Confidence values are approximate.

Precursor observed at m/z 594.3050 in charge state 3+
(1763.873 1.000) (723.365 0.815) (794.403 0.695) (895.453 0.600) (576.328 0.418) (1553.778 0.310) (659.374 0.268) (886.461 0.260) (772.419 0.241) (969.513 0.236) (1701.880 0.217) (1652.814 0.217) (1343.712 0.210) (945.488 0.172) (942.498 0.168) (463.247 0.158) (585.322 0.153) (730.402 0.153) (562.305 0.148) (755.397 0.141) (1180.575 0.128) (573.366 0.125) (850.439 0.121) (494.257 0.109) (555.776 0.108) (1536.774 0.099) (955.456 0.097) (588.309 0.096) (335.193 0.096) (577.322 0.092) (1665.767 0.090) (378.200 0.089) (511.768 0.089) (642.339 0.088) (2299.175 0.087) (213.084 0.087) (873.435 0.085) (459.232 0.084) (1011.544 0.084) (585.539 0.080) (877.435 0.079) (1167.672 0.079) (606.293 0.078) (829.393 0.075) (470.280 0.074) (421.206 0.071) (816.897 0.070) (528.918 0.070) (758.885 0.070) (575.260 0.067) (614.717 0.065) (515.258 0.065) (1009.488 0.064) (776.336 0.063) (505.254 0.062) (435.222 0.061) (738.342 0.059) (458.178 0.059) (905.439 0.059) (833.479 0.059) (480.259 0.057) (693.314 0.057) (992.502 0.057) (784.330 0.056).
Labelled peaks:
* 723.365 = y6
* 794.403 = y7
* 895.453 = y8
* 576.328 = y5
* 1553.778 = y14
* 659.374 = y6-CH4SO
* 886.461 = b8
* 772.419 = b7
* 969.513 = b9-H2O
* 463.247 = y4
* 730.402 = y7-CH4SO
* 755.397 = b7-NH3
* 494.257 = b9^2
* 555.776 = y10^2
* 1536.774 = y14-NH3
* 588.309 = precursor-H2O^3
* 335.193 = y3
* 378.200 = b7-NH3^2
* 877.435 = y8-H2O
* 1009.488 = y9
* 505.254 = y9^2
* 435.222 = b8-NH3^2
Leading candidate: LNKEVSTNTAM(ox)IQTSK
P(correct): 99%
Alternatives: none
Theoretical neutral mass: 1779.9037 Da
Precursor mass error: -5.9 ppm
Matched intensity: 51%
Backbone bonds with an ion: 9 of 15
Precursor neutral mass: 1779.893 Da
Peptide ends: one end was not made by the enzyme
Order not shown by the fragments: L1-N2, K3-S6, T14-K16

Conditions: Organism: Homo sapiens. Sample conditions: material: esophageal biopsy. The proteins had been digested by trypsin. MS/MS acquired on timsTOF Pro 2.